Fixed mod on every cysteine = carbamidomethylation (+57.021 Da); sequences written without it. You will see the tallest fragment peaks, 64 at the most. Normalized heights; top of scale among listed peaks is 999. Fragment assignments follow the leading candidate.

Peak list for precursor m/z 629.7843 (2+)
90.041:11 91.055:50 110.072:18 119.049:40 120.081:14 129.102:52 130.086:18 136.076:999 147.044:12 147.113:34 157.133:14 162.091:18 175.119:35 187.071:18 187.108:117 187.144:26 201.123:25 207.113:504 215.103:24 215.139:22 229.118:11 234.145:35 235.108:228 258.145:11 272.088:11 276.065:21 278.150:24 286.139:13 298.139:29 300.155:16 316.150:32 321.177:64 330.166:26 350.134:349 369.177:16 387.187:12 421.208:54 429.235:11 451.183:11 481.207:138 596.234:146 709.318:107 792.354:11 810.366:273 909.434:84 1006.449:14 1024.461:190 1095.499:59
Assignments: 129.102 [y1-18], 130.086 [y1-17], 136.076 [imm. Y], 147.113 [y1], 187.071 [int. AD], 187.108 [int. DV-28], 187.144 [int. TI-28], 201.123 [int. VT], 207.113 [a2], 215.103 [int. DV], 215.139 [int. TI], 229.118 [int. ID], 234.145 [y2], 235.108 [b2], 276.065 [int. DC], 286.139 [int. ADV], 298.139 [int. DVT-18], 316.150 [int. DVT], 321.177 [y3], 330.166 [int. TID], 350.134 [b3], 387.187 [int. ADVT], 429.235 [int. DVTI], 481.207 [y4], 596.234 [y5], 709.318 [y6], 792.354 [y7-18], 810.366 [y7], 909.434 [y8], 1006.449 [y9-18], 1024.461 [y9], 1095.499 [y10]
Suggested sequence: YADVTIDCSSK
Estimated confidence: almost certain
Runners-up: n/a
Modifications: only the fixed ones
Monoisotopic mass: 1257.5547 Da
Precursor error: -0.5 ppm
Matched intensity: 91%
Bonds covered: 10 of 10
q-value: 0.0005
Protein's organism: Acetivibrio thermocellus
Neutral mass: 1257.554 Da
Order taken from the database: none

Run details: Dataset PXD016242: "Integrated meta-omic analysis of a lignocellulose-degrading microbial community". Sample conditions: organism: SEM1b microbial consortium (Ruminiclostridium thermocellum, Coprothermobacter proteolyticus, Methanothermobacter thermautotrophicus and others); material: cells from culture; medium: spruce cellulose medium; time: 13 h. The protease here was trypsin. Note that the data were acquired on Q Exactive with HCD fragmentation.